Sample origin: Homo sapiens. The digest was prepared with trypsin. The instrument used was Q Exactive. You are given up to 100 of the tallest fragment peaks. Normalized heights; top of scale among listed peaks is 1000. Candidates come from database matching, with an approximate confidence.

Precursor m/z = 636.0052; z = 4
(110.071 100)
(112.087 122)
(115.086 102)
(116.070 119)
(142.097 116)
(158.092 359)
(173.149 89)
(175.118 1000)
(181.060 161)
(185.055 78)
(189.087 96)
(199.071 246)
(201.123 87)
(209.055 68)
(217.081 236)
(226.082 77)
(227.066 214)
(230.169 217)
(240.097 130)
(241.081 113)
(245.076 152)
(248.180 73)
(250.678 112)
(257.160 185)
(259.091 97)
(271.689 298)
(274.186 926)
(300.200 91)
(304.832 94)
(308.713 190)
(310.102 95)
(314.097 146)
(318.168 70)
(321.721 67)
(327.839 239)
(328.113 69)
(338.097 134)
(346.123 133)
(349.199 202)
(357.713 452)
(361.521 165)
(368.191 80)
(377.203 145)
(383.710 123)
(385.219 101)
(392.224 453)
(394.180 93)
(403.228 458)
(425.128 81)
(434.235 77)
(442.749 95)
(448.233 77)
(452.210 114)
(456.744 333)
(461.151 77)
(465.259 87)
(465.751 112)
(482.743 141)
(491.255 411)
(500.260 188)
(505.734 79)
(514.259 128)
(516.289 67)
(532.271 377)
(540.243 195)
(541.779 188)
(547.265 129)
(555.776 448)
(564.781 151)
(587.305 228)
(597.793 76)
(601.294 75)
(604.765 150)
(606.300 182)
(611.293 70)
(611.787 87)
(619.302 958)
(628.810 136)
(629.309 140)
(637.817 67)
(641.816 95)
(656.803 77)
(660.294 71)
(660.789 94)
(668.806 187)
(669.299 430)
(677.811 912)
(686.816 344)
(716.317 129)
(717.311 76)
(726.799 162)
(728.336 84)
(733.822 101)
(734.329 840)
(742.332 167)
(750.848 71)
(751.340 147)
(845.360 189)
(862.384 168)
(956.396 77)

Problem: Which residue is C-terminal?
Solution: That is arginine (R).

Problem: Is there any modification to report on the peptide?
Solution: Yes, a TMT 6/10/11-plex tag on the N-terminus, phosphorylation on S5 and phosphorylation on S7.

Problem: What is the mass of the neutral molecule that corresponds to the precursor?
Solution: Result 2539.992 Da; calc: (m/z − 1.00728) × 4.

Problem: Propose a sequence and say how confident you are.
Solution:
#1 (tmt)-RRGDS(ph)ES(ph)EEDEQDSEEVR (confidence 0.99)

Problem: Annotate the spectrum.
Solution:
112.087 → imm. R-NH3
158.092 → y1-NH3
175.118 → y1
189.087 → int(SE-CO)
199.071 → int(SE-H2O)
217.081 → int(SE)
227.066 → int(ED-H2O)
230.169 → cleaved tag
241.081 → int(EE-H2O)
245.076 → int(ED)
257.160 → y2-NH3
259.091 → int(EE)
271.689 → b2^2
274.186 → y2
300.200 → b3^2
328.113 → int(SEE-H2O)
346.123 → int(SEE)
349.199 → b4-NH3^2
357.713 → b4^2
385.219 → y3-H2O
392.224 → b5-H3PO4^2
403.228 → y3
456.744 → b6-H3PO4^2
461.151 → int(DSEE)
505.734 → b6^2
514.259 → y4-H2O
532.271 → y4
540.243 → b7-H3PO4^2
601.294 → y5-H2O
604.765 → b8-H3PO4^2
619.302 → y5
716.317 → y6-H2O
726.799 → b10-H3PO4^2
734.329 → y6
845.360 → y7-NH3
862.384 → y7